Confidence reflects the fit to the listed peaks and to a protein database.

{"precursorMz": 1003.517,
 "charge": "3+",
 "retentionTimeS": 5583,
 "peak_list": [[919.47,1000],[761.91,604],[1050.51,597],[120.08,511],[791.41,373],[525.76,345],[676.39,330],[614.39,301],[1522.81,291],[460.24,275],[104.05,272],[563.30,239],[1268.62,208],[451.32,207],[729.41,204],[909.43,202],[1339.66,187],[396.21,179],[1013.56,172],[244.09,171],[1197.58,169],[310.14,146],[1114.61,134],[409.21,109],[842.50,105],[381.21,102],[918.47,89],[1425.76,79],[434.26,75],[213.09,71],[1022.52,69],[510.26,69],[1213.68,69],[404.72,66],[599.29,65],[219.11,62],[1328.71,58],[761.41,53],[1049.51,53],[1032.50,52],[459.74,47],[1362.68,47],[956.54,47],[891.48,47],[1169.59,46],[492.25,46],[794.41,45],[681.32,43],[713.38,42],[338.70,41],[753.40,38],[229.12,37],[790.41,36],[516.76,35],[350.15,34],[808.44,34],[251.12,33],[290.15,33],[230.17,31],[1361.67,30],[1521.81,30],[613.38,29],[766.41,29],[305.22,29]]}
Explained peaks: y(1) +K(+304.21) 451.32 | y(2) +Y 614.39 | y(3) +D 729.41 | y(4) +L 842.50 | y(5) +N 956.54 | y(6) +G 1013.56 | y(7) +T 1114.61 | y(8) +V 1213.68 | y(9) +D 1328.71 | y(10) +P 1425.76 | y(10)++ 713.38 | y(11) +P 1522.81 | y(11)++ 761.91 | b(1) +(+304.21)-E 434.26 | b(2) +E 563.30 | b(3) +I 676.39 | b(4) +D 791.41 | b(5) +Q 919.47 | b(6) +M 1050.51 | b(7) +F 1197.58 | b(8) +A 1268.62 | b(9) +A 1339.66 | y(11)-NH3++ 753.40 | b(6)-H2O 1032.50 | a(5) 891.48 | a(6) 1022.52 | a(7) 1169.59 | PD internal 213.09 | FA internal 219.11 | ID internal 229.12 | DQ internal 244.09 | FAA internal 290.15 | PPD internal 310.14 | MFA internal 350.15 | PPDV internal 409.21 | PPDVT internal 510.26 | imm M 104.05 | imm F 120.08 | tag ion 305.22
Possible sequences: {"(+304.21)-EEIDQMFAAFPPDVTGNLDYK(+304.21)": "almost certain, 99%"}
Modified residues: a TMTpro tag on the N-terminus and a TMTpro tag on K21
Monoisotopic mass: 3007.5134 Da
Bond coverage: 20 of 20
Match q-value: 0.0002
Protein match: Myosin regulatory light chain 2, ventricular/cardiac muscle isoform (Myl2, P51667)
Precursor neutral mass: 3007.529 Da
Order not fixed by the main ion series: none

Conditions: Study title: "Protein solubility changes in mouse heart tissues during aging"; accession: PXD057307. Sample species: Mus musculus. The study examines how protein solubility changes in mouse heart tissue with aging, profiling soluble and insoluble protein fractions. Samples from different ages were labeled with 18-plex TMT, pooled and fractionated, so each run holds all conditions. Sample conditions: material: heart tissue; fraction: 40. Proteins were cut into peptides with trypsin. Note that the data were acquired on Q Exactive HF with HCD fragmentation.